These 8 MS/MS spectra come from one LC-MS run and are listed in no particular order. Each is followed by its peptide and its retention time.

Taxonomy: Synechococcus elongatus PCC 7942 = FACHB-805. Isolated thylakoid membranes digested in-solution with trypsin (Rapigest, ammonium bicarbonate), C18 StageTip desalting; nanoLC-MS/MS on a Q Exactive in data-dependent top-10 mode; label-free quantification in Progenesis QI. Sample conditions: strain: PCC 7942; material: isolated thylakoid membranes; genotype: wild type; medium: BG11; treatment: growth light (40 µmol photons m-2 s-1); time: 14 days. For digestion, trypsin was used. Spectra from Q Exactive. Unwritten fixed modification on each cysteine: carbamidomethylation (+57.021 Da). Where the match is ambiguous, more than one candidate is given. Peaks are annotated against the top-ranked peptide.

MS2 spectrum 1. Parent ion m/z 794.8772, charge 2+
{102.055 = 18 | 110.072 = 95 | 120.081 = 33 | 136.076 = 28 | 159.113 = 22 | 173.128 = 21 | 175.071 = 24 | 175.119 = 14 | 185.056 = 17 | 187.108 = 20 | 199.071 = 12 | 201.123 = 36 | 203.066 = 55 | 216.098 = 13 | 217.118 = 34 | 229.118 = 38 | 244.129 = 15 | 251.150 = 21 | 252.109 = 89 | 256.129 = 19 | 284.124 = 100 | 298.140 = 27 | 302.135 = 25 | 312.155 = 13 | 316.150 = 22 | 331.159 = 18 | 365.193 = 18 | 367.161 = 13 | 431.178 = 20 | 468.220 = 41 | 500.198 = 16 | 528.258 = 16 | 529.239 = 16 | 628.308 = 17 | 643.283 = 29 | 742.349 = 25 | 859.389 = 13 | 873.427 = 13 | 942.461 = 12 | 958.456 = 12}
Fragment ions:
| m/z | ion |
|---|---|
| 217.118 | y2 |
| 331.159 | y3 |
| 468.220 | y4 |
| 859.389 | y7 |
| 958.456 | y8 |
| 203.066 | b2 |
| 302.135 | b3 |
| 431.178 | b4 |
| 102.055 | y1-H2O |
| 185.056 | b2-H2O |
| 284.124 | b3-H2O |
| 500.198 | b5-H2O |
| 175.071 | a2 |
| 159.113 | internal SV-CO |
| 173.128 | internal SL-CO |
| 187.108 | internal SV |
| 201.123 | internal SL |
| 229.118 | internal VE |
| 251.150 | internal LH |
| 252.109 | internal HN |
| 298.140 | internal SVE-H2O |
| 316.150 | internal SVE |
| 365.193 | internal LHN |
| 528.258 | internal YLHN |
| 529.239 | internal DYLH |
| 110.072 | immonium H |
| 136.076 | immonium Y |
Peptide call: DSVESLVDYLHNPT, secure, 99%
RT: 66.8 min

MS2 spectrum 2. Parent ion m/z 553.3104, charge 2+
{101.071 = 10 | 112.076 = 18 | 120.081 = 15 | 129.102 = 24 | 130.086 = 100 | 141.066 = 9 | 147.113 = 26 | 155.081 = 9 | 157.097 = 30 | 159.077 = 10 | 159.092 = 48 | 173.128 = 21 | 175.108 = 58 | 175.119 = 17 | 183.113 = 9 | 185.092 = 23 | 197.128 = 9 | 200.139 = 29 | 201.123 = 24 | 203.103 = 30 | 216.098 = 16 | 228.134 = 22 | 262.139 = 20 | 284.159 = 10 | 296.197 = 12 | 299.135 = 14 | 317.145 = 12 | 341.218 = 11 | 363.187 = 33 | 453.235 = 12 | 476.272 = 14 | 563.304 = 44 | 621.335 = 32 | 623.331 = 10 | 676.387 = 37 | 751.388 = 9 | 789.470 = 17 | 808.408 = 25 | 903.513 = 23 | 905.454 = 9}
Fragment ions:
| m/z | ion |
|---|---|
| 147.113 | y1 |
| 262.139 | y2 |
| 363.187 | y3 |
| 476.272 | y4 |
| 563.304 | y5 |
| 676.387 | y6 |
| 789.470 | y7 |
| 903.513 | y8 |
| 203.103 | b2 |
| 317.145 | b3 |
| 129.102 | y1-H2O |
| 130.086 | y1-NH3 |
| 185.092 | b2-H2O |
| 299.135 | b3-H2O |
| 175.108 | a2 |
| 173.128 | internal LS-CO |
| 183.113 | internal LS-H2O |
| 200.139 | internal NL-CO |
| 201.123 | internal LS |
| 216.098 | internal TN |
| 228.134 | internal NL |
| 341.218 | internal NLL |
Peptide call: TTNLLSLTDK, secure, 99%
RT: 45.7 min

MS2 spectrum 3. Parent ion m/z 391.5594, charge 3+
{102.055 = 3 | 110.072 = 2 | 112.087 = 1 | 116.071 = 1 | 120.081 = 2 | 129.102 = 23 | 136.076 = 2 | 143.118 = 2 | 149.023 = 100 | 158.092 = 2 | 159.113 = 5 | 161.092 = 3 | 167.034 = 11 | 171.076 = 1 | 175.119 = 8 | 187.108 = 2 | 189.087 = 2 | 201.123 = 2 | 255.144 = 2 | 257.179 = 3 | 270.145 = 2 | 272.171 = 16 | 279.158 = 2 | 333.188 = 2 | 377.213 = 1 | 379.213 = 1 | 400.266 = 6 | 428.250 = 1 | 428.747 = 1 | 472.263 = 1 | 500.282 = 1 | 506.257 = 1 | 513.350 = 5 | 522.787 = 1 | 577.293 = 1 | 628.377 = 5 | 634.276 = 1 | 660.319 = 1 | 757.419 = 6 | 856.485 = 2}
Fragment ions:
| m/z | ion |
|---|---|
| 175.119 | y1 |
| 272.171 | y2 |
| 400.266 | y3 |
| 513.350 | y4 |
| 257.179 | y4 2+ |
| 628.377 | y5 |
| 757.419 | y6 |
| 379.213 | y6 2+ |
| 856.485 | y7 |
| 428.747 | y7 2+ |
| 472.263 | y8 2+ |
| 522.787 | y9 2+ |
| 660.319 | b6 |
| 158.092 | y1-NH3 |
| 255.144 | y2-NH3 |
| 102.055 | immonium E |
| 112.087 | immonium R-NH3 |
Peptide call: KTSVEDIKPR, secure, 99%
RT: 22.5 min

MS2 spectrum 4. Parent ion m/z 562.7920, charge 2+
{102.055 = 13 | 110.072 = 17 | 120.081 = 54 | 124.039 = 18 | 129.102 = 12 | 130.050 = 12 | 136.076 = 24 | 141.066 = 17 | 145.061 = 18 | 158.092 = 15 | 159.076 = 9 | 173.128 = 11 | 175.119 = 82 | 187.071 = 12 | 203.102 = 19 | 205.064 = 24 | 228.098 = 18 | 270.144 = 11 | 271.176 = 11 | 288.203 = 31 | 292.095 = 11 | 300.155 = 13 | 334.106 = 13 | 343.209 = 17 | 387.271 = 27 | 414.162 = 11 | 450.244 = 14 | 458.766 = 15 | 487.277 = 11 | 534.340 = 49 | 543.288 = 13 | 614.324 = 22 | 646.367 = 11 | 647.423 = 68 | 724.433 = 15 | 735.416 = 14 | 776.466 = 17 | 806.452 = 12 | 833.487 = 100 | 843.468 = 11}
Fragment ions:
| m/z | ion |
|---|---|
| 175.119 | y1 |
| 288.203 | y2 |
| 387.271 | y3 |
| 534.340 | y4 |
| 647.423 | y5 |
| 776.466 | y6 |
| 833.487 | y7 |
| 145.061 | b2 |
| 292.095 | b3 |
| 158.092 | y1-NH3 |
| 271.176 | y2-NH3 |
| 228.098 | b3-CH4SO |
| 414.162 | b5-CH4SO |
| 159.076 | internal GE-CO |
| 187.071 | internal GE |
| 205.064 | internal GM(ox) |
| 300.155 | internal GEL |
| 334.106 | internal M(ox)GE |
| 102.055 | immonium E |
| 120.081 | immonium F |
Peptide call: SGM(ox)GELFVIR, secure, 99%
RT: 48.6 min

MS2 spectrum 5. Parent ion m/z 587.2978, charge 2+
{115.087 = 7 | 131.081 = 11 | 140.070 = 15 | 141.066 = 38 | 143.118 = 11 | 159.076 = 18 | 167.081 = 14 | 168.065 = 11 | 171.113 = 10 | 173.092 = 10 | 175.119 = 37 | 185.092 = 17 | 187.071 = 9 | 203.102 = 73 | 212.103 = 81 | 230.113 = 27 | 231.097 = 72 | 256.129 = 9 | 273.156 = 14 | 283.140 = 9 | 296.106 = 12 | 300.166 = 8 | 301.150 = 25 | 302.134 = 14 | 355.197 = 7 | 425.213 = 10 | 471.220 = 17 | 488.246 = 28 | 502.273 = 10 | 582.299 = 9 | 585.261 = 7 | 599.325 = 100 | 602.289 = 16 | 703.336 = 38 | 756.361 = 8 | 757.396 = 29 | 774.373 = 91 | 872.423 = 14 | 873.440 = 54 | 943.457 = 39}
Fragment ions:
| m/z | ion |
|---|---|
| 175.119 | y1 |
| 488.246 | y4 |
| 602.289 | y5 |
| 703.336 | y6 |
| 774.373 | y7 |
| 873.440 | y8 |
| 159.076 | b2 |
| 230.113 | b3 |
| 301.150 | b4 |
| 471.220 | y4-NH3 |
| 585.261 | y5-NH3 |
| 756.361 | y7-H2O |
| 141.066 | b2-H2O |
| 212.103 | b3-H2O |
| 283.140 | b4-H2O |
| 131.081 | a2 |
| 273.156 | a4 |
| 143.118 | internal AV-CO |
| 167.081 | internal PS-H2O |
| 171.113 | internal AV |
| 173.092 | internal TA |
| 185.092 | internal PS |
Peptide call: GTAAVATNPSER, secure, 99%
RT: 21.2 min

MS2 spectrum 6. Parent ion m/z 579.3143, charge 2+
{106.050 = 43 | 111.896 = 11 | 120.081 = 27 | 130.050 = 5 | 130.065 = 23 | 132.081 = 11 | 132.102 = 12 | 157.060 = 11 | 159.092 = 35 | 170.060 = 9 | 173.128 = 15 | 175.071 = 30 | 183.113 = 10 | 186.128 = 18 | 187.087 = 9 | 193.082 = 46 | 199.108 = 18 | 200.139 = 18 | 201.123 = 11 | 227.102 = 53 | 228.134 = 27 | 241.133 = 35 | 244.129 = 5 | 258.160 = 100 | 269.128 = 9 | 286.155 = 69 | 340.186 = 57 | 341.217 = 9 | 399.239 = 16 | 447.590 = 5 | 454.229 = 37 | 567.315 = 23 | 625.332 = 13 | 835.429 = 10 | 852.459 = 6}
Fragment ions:
| m/z | ion |
|---|---|
| 106.050 | y1 |
| 193.082 | y2 |
| 286.155 | b2 |
| 399.239 | b3 |
| 625.332 | b5 |
| 852.459 | b7 |
| 175.071 | y2-H2O |
| 835.429 | b7-NH3 |
| 258.160 | a2 |
| 173.128 | internal LS-CO |
| 183.113 | internal LS-H2O |
| 199.108 | internal PE-CO |
| 200.139 | internal LN-CO |
| 201.123 | internal LS |
| 227.102 | internal PE |
| 228.134 | internal LN |
| 340.186 | internal LPE |
| 341.217 | internal LNL |
| 454.229 | internal PELN |
| 567.315 | internal PELNL |
| 159.092 | immonium W |
Peptide call: WVLPELNLSS, secure, 99%
RT: 77.7 min

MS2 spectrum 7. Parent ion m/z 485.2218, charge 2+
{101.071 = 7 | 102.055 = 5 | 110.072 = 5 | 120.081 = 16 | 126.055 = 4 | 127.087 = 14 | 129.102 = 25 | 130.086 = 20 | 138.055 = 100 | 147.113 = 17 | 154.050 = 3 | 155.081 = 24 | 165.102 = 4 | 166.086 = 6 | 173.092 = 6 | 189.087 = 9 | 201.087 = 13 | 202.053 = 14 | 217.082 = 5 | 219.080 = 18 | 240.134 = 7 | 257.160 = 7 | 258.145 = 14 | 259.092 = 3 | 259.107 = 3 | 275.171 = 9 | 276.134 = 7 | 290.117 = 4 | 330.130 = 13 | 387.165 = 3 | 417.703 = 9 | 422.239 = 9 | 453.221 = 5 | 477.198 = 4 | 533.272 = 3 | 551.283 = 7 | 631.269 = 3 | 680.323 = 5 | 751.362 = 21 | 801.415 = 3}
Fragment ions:
| m/z | ion |
|---|---|
| 147.113 | y1 |
| 275.171 | y2 |
| 422.239 | y3 |
| 551.283 | y4 |
| 680.323 | y5 |
| 751.362 | y6 |
| 219.080 | b2 |
| 290.117 | b3 |
| 129.102 | y1-H2O |
| 130.086 | y1-NH3 |
| 257.160 | y2-H2O |
| 258.145 | y2-NH3 |
| 533.272 | y4-H2O |
| 155.081 | b2-CH4SO |
| 631.269 | b6-CH4SO |
| 453.221 | prec-CH4SO 2+ |
| 330.130 | internal AEE |
| 477.198 | internal AEEF |
| 101.071 | immonium Q |
| 102.055 | immonium E |
| 120.081 | immonium F |
Peptide call: AM(ox)AEEFQK, secure, 99%
RT: 21.4 min

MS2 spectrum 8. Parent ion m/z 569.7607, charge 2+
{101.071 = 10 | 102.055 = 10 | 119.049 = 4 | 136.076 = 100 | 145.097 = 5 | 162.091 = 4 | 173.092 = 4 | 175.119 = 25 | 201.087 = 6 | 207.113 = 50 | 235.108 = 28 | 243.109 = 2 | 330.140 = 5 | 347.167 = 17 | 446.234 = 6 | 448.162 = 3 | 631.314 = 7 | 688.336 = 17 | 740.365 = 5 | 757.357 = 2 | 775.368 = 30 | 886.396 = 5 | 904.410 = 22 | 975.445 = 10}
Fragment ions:
| m/z | ion |
|---|---|
| 175.119 | y1 |
| 347.167 | y3 |
| 446.234 | y4 |
| 631.314 | y6 |
| 688.336 | y7 |
| 775.368 | y8 |
| 904.410 | y9 |
| 975.445 | y10 |
| 235.108 | b2 |
| 330.140 | y3-NH3 |
| 757.357 | y8-H2O |
| 886.396 | y9-H2O |
| 207.113 | a2 |
| 173.092 | internal AE-CO |
| 201.087 | internal AE |
| 243.109 | internal GGQ |
| 101.071 | immonium Q |
| 102.055 | immonium E |
| 136.076 | immonium Y |
Peptide call: YAESGGQVGDR, secure, 99%
RT: 20.4 min